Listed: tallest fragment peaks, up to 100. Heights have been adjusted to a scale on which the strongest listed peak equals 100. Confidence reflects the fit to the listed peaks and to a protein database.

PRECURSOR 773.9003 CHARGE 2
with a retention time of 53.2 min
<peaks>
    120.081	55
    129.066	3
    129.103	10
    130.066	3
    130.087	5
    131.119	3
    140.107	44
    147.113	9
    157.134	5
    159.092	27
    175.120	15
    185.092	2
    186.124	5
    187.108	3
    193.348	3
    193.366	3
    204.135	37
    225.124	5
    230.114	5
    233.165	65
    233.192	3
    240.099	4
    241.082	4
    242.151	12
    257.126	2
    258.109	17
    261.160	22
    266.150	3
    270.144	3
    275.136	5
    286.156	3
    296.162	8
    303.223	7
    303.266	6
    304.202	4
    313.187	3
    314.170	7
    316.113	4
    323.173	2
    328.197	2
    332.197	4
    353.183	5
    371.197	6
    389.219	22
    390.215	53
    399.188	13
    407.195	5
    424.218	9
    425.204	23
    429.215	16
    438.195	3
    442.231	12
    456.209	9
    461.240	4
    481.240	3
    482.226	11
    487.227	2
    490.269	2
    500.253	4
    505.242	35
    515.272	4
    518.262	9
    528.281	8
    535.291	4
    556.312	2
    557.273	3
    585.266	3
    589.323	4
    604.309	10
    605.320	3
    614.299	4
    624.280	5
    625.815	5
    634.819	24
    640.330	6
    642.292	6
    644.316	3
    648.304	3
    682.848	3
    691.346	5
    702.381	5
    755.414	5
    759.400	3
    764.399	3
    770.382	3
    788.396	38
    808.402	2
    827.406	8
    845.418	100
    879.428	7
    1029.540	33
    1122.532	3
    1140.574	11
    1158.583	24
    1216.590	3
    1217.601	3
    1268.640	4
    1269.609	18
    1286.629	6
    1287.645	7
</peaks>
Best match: FLQEK(+56.03)GPSVDWGK
Chance of being right: 0.90
Runners-up: n/a
Mods: propionylation on K5 | Matched intensity: 71% | Organism: Homo sapiens | Neutral mass: 1545.786 Da | Order not shown by the fragments: F1-L2
Fragment annotation:
- 147.113: y1+
- 204.135: y2+
- 390.215: y3+
- 505.242: y4+
- 604.309: y5+
- 691.346: y6+
- 788.396: y7+
- 845.418: y8+
- 1029.540: y9+
- 515.272: y9++
- 1158.583: y10+
- 1286.629: y11+
- 261.160: b2+
- 389.219: b3+
- 518.262: b4+
- 702.381: b5+
- 759.400: b6+
- 129.103: y1-H2O+
- 130.087: y1-NH3+
- 186.124: y2-H2O+
- 187.108: y2-NH3+
- 487.227: y4-H2O+
- 770.382: y7-H2O+
- 827.406: y8-H2O+
- 1268.640: y11-H2O+
- 1269.609: y11-NH3+
- 634.819: y11-H2O++
- 500.253: b4-H2O+
- 371.197: b6-H2O++
- 233.165: a2+
- 490.269: a4+
- 185.092: int. PS
- 230.114: int. QE-CO
- 240.099: int. QE-H2O
- 242.151: int. LQ
- 258.109: int. QE
- 296.162: int. EK(+56.03)-H2O
- 314.170: int. EK(+56.03)
- 399.188: int. PSVD
- 424.218: int. QEK(+56.03)-H2O
- 442.231: int. QEK(+56.03)
- 585.266: int. PSVDW
- 642.292: int. PSVDWG
- 120.081: imm. F
- 159.092: imm. W

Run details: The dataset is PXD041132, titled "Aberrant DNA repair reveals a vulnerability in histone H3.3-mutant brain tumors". Source organism: Homo sapiens. Sample details: strain: U2OS; material: cells (histone gel bands from total extract). Proteins were proteolysed with trypsin. Which instrument and fragmentation? Q Exactive HF and HCD.